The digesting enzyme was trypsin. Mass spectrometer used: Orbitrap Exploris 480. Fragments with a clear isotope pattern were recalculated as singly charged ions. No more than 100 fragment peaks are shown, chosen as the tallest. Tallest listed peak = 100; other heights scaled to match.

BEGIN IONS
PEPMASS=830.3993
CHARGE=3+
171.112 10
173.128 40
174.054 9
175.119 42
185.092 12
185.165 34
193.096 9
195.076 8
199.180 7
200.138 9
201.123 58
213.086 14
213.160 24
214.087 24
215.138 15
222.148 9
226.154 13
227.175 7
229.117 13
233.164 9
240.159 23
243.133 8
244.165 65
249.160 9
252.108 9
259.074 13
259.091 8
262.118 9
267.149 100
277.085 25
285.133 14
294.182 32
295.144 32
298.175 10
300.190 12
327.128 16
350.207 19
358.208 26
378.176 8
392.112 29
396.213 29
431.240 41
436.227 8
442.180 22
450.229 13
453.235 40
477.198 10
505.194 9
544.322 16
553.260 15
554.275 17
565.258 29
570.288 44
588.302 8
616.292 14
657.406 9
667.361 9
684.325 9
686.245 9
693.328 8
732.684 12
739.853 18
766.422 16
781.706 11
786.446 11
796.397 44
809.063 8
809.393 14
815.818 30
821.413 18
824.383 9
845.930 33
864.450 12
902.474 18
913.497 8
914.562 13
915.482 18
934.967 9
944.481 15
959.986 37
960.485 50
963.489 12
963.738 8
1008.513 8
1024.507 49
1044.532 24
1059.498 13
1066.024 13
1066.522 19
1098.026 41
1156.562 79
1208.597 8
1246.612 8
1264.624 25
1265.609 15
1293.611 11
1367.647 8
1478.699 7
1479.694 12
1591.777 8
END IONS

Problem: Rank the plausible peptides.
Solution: FFM(+15.99)EDIVLANHPDIFNPDNPK
Assignment confidence: secure
Close rivals: none in contention

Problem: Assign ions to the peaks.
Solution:
226.154 y2-H2O
244.165 y2
267.149 a2
295.144 b2
327.128 NPD internal
358.208 y3
392.112 M(+15.99)ED internal
436.227 LANH internal
442.180 b3
505.194 M(+15.99)EDI internal
553.260 y5-NH3
570.288 y5
684.325 y6
686.245 b5
739.853 y13(2+)
796.397 y14(2+)
809.063 prec-CH4SO(3+)
809.393 prec-CH4SO(3+) 13C
845.930 y15(2+)
902.474 y16(2+)
944.481 y8
959.986 y17(2+)
960.485 y17(2+) 13C
1024.507 y18(2+)
1066.024 y19-CH4SO(2+)
1066.522 y19-CH4SO(2+) 13C
1098.026 y19(2+)
1156.562 y10
1293.611 y11
1478.699 y13
1479.694 y13 13C
1591.777 y14